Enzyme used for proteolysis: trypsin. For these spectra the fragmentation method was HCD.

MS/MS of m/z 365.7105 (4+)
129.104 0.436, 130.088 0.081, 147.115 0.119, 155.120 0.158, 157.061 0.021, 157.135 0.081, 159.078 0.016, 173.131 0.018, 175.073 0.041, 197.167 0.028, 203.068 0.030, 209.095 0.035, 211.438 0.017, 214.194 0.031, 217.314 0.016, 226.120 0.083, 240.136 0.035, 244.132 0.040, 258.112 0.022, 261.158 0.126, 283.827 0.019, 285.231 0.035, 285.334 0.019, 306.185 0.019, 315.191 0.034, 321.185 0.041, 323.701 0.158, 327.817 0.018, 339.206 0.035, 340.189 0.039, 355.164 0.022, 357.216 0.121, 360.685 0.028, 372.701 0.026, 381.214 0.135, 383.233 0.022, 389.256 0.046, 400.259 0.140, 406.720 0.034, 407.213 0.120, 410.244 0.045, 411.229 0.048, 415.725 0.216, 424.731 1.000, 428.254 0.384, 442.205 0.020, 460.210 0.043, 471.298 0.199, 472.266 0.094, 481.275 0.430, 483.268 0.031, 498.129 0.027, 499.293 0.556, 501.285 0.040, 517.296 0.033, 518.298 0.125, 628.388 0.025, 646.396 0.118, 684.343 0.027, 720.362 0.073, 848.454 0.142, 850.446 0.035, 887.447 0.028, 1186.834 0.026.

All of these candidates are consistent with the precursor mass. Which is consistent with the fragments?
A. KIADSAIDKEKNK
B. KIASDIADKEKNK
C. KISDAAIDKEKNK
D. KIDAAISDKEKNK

Pick D, KIDAAISDKEKNK. Count the b and y ions that match: 8 for A, 8 for B, 7 for C and 14 for D.

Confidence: near certain
What each peak is: 129.104 = y1-H2O, 130.088 = y1-NH3, 147.115 = y1, 175.073 = internal SD-CO, 203.068 = internal SD, 214.194 = a2, 244.132 = y2-NH3, 258.112 = internal DAA, 261.158 = y2, 315.191 = y5-NH3^2, 321.185 = y8^3, 323.701 = y5^2, 339.206 = b3-H2O, 340.189 = b3-NH3, 357.216 = b3, 372.701 = y6-NH3^2, 381.214 = y6^2, 389.256 = y3, 400.259 = a4, 410.244 = b4-H2O, 411.229 = b4-NH3, 415.725 = y7-H2O^2, 424.731 = y7^2, 428.254 = b4, 460.210 = internal SDKE, 471.298 = a5, 472.266 = y8-H2O^2, 481.275 = y8^2, 499.293 = b5, 518.298 = y4, 628.388 = y5-H2O, 646.396 = y5, 848.454 = y7